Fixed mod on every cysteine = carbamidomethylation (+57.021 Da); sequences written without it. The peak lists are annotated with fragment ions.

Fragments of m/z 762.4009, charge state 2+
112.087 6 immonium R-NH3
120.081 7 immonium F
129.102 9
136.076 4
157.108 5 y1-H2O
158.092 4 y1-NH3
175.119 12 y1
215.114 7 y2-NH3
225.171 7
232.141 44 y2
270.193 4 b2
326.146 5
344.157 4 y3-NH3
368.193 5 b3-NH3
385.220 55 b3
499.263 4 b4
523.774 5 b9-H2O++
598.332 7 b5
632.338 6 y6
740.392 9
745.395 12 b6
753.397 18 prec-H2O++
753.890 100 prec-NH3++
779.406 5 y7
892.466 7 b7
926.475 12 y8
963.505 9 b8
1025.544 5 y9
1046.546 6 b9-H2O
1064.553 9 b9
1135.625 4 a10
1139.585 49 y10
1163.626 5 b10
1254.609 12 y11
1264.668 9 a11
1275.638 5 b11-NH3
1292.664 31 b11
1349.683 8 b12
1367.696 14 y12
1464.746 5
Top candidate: RIDNVFFATVEGR
Estimated probability: 0.99
Alternatives: nothing close
Modified residues: none; Formula: C68H106N20O20; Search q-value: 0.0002; Cleavage: one end was not made by the enzyme; Order not fixed by the main ion series: none

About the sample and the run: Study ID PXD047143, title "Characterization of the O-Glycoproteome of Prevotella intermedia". The analysed material came from Prevotella intermedia ATCC 25611 = DSM 20706. Recorded for this sample: strain: ATCC 25611. The protein sample was treated with trypsin for digestion. Which instrument? Orbitrap Fusion Lumos.